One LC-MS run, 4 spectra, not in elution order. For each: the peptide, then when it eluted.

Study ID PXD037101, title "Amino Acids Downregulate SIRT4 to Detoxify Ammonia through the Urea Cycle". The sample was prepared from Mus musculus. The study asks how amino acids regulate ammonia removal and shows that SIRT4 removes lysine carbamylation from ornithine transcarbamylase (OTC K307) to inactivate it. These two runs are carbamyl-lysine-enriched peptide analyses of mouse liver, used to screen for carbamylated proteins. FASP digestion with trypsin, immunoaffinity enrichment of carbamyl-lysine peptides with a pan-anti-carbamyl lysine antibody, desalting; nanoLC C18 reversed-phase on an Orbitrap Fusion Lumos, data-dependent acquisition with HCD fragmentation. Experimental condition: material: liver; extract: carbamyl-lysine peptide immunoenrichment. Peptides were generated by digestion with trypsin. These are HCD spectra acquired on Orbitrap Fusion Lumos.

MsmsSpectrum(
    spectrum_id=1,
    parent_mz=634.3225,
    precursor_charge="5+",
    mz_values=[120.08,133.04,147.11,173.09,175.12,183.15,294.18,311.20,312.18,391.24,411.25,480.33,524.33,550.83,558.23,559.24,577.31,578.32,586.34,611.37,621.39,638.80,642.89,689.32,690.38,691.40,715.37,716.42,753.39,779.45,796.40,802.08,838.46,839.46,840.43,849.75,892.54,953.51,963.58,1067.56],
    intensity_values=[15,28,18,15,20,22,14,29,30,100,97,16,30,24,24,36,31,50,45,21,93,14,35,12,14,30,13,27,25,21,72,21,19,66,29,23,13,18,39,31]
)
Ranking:
- LRPLMPAIAHALFMDITHDNEC(+57.02)PIVHR (probable)
Assignments:
F immonium: 120.08
C(cam) immonium: 133.04
y1: 175.12
y5^2: 311.20
y2: 312.18
b11^3: 391.24
y3: 411.25
b4: 480.33
y4: 524.33
b10^2: 550.83
b11^2: 586.34
b5: 611.37
y5: 621.39
y10^2: 638.80
b12^2: 642.89
y11^2: 689.32
b6-NH3: 691.40
b19^3: 715.37
b13^2: 716.42
b20^3: 753.39
b21^3: 796.40
b15^2: 839.46
b22^3: 849.75
b8: 892.54
b9: 963.58
RT (min): 51.6

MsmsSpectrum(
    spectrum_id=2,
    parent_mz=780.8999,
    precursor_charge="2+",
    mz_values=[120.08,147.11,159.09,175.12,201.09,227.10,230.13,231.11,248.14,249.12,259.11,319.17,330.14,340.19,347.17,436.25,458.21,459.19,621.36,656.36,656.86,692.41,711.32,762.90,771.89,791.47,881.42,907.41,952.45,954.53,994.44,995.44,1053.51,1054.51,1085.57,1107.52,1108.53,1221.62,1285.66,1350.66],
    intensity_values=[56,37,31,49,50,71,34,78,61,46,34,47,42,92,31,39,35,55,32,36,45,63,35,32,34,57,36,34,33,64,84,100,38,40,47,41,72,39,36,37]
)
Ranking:
- QFAEMYVAK(+57.02)FAAK (probable)
Assignments:
F immonium: 120.08
y1: 147.11
int AE: 201.09
a2: 248.14
b2-NH3: 259.11
a3: 319.17
b3-NH3: 330.14
b3: 347.17
y4: 436.25
b4-NH3: 459.19
y5: 621.36
y6: 692.41
parent-H2O^2: 771.89
y7: 791.47
y8: 954.53
y9: 1085.57
b9-H2O: 1107.52
b9-NH3: 1108.53
y11: 1285.66
RT (min): 37.0

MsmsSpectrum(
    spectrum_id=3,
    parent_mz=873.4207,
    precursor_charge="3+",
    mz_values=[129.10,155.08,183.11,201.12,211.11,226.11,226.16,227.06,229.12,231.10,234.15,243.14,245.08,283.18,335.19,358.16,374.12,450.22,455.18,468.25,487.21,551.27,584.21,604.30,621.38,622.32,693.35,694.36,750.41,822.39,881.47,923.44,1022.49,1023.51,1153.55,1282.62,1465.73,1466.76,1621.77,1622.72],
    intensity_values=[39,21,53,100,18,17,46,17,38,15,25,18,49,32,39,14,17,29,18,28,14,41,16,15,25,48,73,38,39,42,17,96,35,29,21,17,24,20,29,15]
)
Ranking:
- EVEDELGPKPQ(+0.98)LEMVTEAATDTSK (probable)
- EVEDELGPKPQLEMVTEAATDTSK selected as M+1 (outside chance)
Either deamidation, or the instrument picked a heavier isotope.
Assignments (first sequence):
y1-H2O: 129.10
int GP: 155.08
a2: 201.12
b2-H2O: 211.11
int PK: 226.16
b2: 229.12
int TE: 231.10
y2: 234.15
int EL: 243.14
int ED: 245.08
int GPK: 283.18
y3: 335.19
b3: 358.16
y4: 450.22
b4-H2O: 455.18
y5: 551.27
b5-H2O: 584.21
y6-H2O: 604.30
y6: 622.32
y7: 693.35
y8: 822.39
y9: 923.44
y10: 1022.49
y11: 1153.55
b13: 1465.73
y15: 1621.77
RT (min): 41.5

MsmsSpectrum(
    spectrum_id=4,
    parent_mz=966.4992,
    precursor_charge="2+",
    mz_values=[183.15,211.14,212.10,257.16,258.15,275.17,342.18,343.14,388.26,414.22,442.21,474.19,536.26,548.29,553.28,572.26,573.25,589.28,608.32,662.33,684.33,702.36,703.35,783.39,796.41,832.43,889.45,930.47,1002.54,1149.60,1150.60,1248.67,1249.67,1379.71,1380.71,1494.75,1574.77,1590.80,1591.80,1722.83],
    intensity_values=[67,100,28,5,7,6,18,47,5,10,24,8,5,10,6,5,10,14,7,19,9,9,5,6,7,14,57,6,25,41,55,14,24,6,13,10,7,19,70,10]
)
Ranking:
- PIMPNMVFIGGINC(+57.02)LQK (secure)
Assignments:
a2: 183.15
b2: 211.14
int PN: 212.10
y2-H2O: 257.16
y2-NH3: 258.15
y2: 275.17
b3: 342.18
int MPN: 343.14
y3: 388.26
int PNMV: 442.21
b5-NH3: 536.26
y4: 548.29
b5: 553.28
int PNMVF: 589.28
y5: 662.33
b6: 684.33
int PNMVFI: 702.36
b7: 783.39
y7: 832.43
y8: 889.45
b8: 930.47
y9: 1002.54
y10: 1149.60
y10 M+1: 1150.60
y11: 1248.67
y12: 1379.71
y14: 1590.80
RT (min): 53.4